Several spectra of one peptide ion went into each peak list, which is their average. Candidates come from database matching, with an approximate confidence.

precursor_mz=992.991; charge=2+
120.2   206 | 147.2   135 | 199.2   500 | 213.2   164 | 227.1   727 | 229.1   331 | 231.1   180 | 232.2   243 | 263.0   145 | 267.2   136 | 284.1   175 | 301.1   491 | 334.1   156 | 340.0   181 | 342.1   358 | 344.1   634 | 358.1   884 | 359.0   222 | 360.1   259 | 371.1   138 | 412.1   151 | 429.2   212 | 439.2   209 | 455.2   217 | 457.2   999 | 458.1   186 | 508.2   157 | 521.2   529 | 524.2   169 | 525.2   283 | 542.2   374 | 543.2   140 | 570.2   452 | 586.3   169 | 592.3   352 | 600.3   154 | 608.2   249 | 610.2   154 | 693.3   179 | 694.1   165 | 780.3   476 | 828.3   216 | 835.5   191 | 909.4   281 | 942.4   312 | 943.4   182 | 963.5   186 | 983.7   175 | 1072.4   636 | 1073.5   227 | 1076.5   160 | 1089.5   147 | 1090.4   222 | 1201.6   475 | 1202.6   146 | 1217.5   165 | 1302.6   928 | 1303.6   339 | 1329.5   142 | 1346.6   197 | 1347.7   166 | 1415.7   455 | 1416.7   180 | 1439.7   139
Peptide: LLDDLLTEYESTAYGPGK [99%]
Monoisotopic mass: 1983.9677 Da
Labelled peaks:
301.1 → y3
358.1 → y4
521.2 → y5
592.3 → y6
693.3 → y7
780.3 → y8
909.4 → y9
455.2 → y9 2+
1072.4 → y10
1201.6 → y11
1302.6 → y12
1415.7 → y13
227.1 → b2
342.1 → b3
457.2 → b4
570.2 → b5
1076.5 → b9
284.1 → y3-NH3
439.2 → b4-H2O
199.2 → a2
429.2 → a4
359.0 → y4 M+1
458.1 → b4 M+1
1073.5 → y10 M+1
1202.6 → y11 M+1
1303.6 → y12 M+1
1416.7 → y13 M+1

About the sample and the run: Organism of origin: Zea mays. Dissociation method: HCD. Fragments were measured at unit resolution, so match them within 0.5 m/z.